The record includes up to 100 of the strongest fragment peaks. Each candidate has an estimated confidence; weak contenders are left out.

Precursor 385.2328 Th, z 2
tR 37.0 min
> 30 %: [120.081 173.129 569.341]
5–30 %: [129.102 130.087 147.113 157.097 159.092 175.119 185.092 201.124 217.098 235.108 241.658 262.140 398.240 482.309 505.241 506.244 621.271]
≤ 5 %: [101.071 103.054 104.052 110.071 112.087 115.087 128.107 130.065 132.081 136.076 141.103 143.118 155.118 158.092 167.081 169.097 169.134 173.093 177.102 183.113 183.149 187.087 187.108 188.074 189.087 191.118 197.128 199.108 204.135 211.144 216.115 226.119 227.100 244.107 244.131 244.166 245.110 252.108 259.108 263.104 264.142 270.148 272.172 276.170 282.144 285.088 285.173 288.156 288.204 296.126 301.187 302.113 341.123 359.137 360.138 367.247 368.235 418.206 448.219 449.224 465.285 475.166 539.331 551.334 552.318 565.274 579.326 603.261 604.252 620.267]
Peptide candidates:
- TVSPPIR (prob. 65%)
Precursor neutral mass: 768.451 Da
Peak assignments: 175.119 = y(1)+ +R; 288.204 = y(2)+ +I; 482.309 = y(4)+ +PP; 241.658 = y(4)++; 569.341 = y(5)+ +S; 285.173 = y(5)++; 201.124 = b(2)+ +TV; 288.156 = b(3)+ +S; 158.092 = y(1)-NH3+; 367.247 = y(3)-H2O+; 465.285 = y(4)-NH3+; 551.334 = y(5)-H2O+; 552.318 = y(5)-NH3+; 276.170 = y(5)-H2O++; 183.113 = b(2)-H2O+; 270.148 = b(3)-H2O+; 173.129 = a(2)+; 282.144 = int SPP; 112.087 = R-NH3 immonium

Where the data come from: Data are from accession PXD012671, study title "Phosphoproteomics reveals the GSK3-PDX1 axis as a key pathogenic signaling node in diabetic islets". Organisms in this study: Homo sapiens and Mus musculus. Sample details: material: pancreatic islets. enzyme=trypsin. The mass spectrometer used was Q Exactive, with HCD as the fragmentation method.